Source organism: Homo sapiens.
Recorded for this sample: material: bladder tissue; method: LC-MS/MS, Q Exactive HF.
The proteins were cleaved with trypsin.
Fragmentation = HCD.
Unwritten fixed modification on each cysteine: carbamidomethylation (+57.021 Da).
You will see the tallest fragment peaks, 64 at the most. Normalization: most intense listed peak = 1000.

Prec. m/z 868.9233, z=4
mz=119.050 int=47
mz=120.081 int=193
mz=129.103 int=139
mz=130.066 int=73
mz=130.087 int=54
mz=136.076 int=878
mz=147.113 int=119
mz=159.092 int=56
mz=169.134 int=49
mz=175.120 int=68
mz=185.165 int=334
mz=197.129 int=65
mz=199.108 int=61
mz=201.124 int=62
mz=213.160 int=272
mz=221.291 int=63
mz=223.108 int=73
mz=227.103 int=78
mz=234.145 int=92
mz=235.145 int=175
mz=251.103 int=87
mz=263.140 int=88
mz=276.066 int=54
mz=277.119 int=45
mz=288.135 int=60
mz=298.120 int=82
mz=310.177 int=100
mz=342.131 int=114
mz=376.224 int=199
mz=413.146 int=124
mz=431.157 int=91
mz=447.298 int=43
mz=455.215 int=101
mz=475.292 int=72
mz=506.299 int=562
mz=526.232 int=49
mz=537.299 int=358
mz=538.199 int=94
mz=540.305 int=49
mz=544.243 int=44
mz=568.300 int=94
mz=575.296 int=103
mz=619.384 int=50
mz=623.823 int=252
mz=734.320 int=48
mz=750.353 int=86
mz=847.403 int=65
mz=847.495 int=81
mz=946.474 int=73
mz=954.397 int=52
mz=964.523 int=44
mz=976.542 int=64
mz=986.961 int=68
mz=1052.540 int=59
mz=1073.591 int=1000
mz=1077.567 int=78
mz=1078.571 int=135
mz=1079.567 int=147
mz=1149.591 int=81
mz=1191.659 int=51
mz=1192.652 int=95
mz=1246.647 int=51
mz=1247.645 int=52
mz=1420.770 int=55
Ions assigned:
- y1, 147.113
- y2, 310.177
- y4, 506.299
- y5, 619.384
- y7, 847.495
- y8, 976.542
- y9, 1073.591
- y9^2+, 537.299
- b2, 213.160
- b3, 376.224
- b4, 475.292
- b6, 750.353
- b7, 847.403
- b8, 946.474
- y1-H2O, 129.103
- y1-NH3, 130.087
- b18-H2O^2+, 986.961
- a2, 185.165
- a4, 447.298
- internal-PV-CO, 169.134
- internal-PV, 197.129
- internal-PE-CO, 199.108
- internal-PE, 227.103
- internal-VY-CO, 235.145
- internal-VY, 263.140
- internal-CD, 276.066
- internal-PED, 342.131
- internal-PEDL, 455.215
- internal-YVCD, 538.199
- internal-PEDLL, 568.300
- imm Y, 136.076
- imm W, 159.092
Top candidate: LVYVCDPVLGDKWDGEGSM(+15.99)YVPEDLLPVYK (high)
PTMs: oxidation on M19
Precursor error: +0.7 ppm
Matched intensity: 68%
Order taken from the database: L1-V2, C5-D6, L9-V21, D24-L25, P27-V28